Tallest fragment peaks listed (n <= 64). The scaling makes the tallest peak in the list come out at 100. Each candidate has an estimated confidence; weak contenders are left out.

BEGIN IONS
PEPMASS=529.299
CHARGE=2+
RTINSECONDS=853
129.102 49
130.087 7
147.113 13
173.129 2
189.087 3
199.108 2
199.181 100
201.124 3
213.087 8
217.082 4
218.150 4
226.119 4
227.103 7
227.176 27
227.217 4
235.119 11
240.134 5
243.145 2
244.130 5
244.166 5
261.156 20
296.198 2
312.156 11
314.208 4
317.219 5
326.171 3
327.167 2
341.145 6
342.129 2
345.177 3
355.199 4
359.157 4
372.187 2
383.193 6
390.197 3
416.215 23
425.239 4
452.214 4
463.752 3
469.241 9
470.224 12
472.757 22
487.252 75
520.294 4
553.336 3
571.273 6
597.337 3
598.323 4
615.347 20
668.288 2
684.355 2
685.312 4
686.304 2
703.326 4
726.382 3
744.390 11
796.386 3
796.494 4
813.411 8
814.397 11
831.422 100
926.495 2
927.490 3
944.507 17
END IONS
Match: LLSEKPENK, confident, 99%
PTMs: none; Calculated mass: 1056.5815 Da; Share of listed intensity explained: 85%; Bonds covered: 8 of 8; Protein match: Thioredoxin (txnb, Q6DGI6); Residues: 44-52; Neutral mass: 1056.583 Da
Identified fragments: 129.102: y1-H2O | 130.087: y1-NH3 | 147.113: y1 | 173.129: int(LS-CO) | 189.087: int(SE-CO) | 199.108: int(PE-CO) | 199.181: a2 | 201.124: int(LS) | 217.082: int(SE) | 227.103: int(PE) | 227.176: b2 | 243.145: y2-H2O | 244.130: y4++ | 261.156: y2 | 296.198: b3-H2O | 314.208: b3 | 327.167: int(SEK-H2O) | 341.145: int(PEN) | 345.177: int(SEK) | 355.199: int(EKP) | 372.187: y3-H2O | 390.197: y3 | 416.215: y7++ | 425.239: b4-H2O | 463.752: y8-H2O++ | 469.241: y4-H2O | 470.224: y4-NH3 | 472.757: y8++ | 487.252: y4 | 520.294: precursor-H2O++ | 553.336: b5-H2O | 597.337: y5-H2O | 598.323: y5-NH3 | 615.347: y5 | 726.382: y6-H2O | 744.390: y6 | 813.411: y7-H2O | 814.397: y7-NH3 | 831.422: y7 | 926.495: y8-H2O | 927.490: y8-H2O isotope | 944.507: y8

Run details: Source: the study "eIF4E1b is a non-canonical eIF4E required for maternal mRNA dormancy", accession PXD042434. Biological source: Danio rerio. The proteins were cleaved with trypsin. For these spectra the fragmentation method was HCD.